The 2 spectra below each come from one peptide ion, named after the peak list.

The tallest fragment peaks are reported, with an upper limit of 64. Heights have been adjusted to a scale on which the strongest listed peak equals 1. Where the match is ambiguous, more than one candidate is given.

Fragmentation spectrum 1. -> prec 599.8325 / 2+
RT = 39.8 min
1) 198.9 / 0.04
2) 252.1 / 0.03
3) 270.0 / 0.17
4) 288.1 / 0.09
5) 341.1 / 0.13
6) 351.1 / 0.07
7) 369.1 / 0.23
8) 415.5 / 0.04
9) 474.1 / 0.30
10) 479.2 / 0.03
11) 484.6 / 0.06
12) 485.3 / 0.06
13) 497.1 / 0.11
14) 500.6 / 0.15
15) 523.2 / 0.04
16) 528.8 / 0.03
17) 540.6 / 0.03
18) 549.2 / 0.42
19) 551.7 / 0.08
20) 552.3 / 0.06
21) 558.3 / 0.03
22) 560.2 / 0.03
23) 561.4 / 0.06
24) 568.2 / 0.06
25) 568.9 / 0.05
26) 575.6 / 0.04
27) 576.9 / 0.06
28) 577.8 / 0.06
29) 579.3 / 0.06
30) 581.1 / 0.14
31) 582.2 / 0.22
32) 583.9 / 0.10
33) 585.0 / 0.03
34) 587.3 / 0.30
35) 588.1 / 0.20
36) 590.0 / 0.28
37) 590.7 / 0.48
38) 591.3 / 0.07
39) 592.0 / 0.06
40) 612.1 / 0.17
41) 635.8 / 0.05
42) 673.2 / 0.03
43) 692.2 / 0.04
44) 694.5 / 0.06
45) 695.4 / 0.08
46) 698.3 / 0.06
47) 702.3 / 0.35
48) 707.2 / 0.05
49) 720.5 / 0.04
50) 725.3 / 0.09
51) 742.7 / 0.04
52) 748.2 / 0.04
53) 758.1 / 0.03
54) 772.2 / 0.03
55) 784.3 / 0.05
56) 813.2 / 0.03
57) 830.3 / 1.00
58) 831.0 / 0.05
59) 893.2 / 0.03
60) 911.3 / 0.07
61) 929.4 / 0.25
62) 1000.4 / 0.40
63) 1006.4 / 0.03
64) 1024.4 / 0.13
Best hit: TPAVQDLWLR
Reliability: 99%
Backbone bonds with an ion: 9 of 9
Fragment matches:
198.9 → b2
252.1 → b3-H2O
270.0 → b3
288.1 → y2
341.1 → a4
351.1 → b4-H2O
369.1 → b4
474.1 → y3
479.2 → b5-H2O
497.1 → b5
500.6 → y8²⁺
549.2 → y9²⁺
587.3 → y4
590.7 → precursor-H2O²⁺
612.1 → b6
702.3 → y5
707.2 → b7-H2O
725.3 → b7
830.3 → y6
911.3 → b8
929.4 → y7
1000.4 → y8
1006.4 → b9-H2O
1024.4 → b9

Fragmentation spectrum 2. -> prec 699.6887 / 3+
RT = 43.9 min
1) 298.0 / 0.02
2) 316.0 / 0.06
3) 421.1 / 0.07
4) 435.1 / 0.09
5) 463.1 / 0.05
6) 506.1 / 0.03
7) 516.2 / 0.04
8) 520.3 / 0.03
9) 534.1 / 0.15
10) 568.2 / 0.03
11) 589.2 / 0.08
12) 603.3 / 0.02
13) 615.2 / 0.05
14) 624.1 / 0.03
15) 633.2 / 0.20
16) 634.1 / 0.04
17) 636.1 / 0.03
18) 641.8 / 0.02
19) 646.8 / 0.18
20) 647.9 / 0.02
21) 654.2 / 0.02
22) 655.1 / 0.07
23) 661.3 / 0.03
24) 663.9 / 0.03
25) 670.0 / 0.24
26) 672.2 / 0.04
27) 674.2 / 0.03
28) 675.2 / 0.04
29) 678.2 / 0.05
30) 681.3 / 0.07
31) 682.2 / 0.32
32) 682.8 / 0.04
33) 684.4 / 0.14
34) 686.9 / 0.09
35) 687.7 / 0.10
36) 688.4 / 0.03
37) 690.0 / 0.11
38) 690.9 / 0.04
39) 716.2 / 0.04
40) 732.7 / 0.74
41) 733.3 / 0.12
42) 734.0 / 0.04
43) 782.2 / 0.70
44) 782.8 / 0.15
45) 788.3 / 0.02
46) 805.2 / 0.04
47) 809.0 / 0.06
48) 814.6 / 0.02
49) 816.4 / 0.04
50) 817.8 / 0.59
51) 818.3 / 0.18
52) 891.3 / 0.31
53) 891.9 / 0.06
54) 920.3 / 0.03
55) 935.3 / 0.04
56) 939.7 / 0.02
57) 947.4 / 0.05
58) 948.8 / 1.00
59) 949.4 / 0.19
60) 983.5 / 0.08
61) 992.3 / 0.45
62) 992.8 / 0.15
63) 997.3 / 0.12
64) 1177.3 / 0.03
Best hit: ISDFAVTADGNAFIGDIKDK
Reliability: 99%
Backbone bonds with an ion: 8 of 19
Protein: Inter-alpha-trypsin inhibitor heavy chain H1 (ITIH1, P19827)
Fragment matches:
316.0 → b3
463.1 → b4
534.1 → b5
633.2 → b6 or y18³⁺
646.8 → y12²⁺ or b13-H2O²⁺
682.2 → y13²⁺
732.7 → y14²⁺
782.2 → y15²⁺
817.8 → y16²⁺
891.3 → y17²⁺
920.3 → b9
948.8 → y18²⁺
983.5 → y19-H2O²⁺
992.3 → y19²⁺

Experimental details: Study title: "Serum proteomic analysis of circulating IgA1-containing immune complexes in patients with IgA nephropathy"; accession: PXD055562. The sample was obtained from Homo sapiens. The study asks which serum proteins travel with IgA1 in circulating immune complexes in IgA nephropathy. Serum IgA1 from patients and healthy controls was purified and separated by size exclusion chromatography into three molecular forms: immune complexes, polymeric IgA1 and monomeric IgA1. Each form was proteolytically digested and its proteome profiled by LC-MS. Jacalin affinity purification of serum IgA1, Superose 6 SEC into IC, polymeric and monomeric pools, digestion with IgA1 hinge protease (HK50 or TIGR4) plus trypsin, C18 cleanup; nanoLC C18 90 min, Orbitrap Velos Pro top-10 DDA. Experimental condition: material: blood serum; extract: monomeric IgA1 fraction. Proteolysis was carried out with trypsin. Acquisition instrument: LTQ Orbitrap Velos. Fragment tolerance: 0.5 m/z.